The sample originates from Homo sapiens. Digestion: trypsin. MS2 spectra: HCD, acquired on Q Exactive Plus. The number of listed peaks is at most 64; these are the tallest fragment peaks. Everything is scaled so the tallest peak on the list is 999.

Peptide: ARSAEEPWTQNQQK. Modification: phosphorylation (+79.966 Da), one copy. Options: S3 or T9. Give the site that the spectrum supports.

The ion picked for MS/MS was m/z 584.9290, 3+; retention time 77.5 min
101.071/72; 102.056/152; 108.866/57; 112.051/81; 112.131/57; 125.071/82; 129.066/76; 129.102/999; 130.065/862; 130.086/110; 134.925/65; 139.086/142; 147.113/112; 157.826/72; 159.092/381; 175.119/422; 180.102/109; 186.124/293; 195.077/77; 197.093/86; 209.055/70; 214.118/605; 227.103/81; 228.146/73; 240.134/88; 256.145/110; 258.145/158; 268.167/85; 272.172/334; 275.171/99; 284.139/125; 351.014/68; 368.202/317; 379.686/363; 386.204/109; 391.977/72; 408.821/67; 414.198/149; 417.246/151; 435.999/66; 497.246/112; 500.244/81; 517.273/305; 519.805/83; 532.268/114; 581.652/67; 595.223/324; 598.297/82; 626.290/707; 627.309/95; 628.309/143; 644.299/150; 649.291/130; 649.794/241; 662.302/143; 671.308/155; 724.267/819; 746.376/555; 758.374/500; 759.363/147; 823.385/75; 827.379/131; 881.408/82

site: S3 | peptide: ARS(+79.97)AEEPWTQNQQK. There is a fit between b5+ at 595.223, b6+ at 724.267 and y6+ at 746.376 and S3, and none between b5+ at 595.223, b6+ at 724.267 and y6+ at 746.376 and T9.

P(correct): 0.99
Identified fragments:
| m/z | ion |
|---|---|
| 147.113 | y1+ |
| 275.171 | y2+ |
| 517.273 | y4+ |
| 746.376 | y6+ |
| 644.299 | y10++ |
| 228.146 | b2+ |
| 595.223 | b5+ |
| 724.267 | b6+ |
| 129.102 | y1-H2O+ |
| 130.086 | y1-NH3+ |
| 258.145 | y2-NH3+ |
| 386.204 | y3-NH3+ |
| 500.244 | y4-NH3+ |
| 628.309 | y5-NH3+ |
| 671.308 | y11-NH3++ |
| 368.202 | b4-H3PO4+ |
| 497.246 | b5-H3PO4+ |
| 626.290 | b6-H3PO4+ |
| 101.071 | immonium Q |
| 102.056 | immonium E |
| 159.092 | immonium W |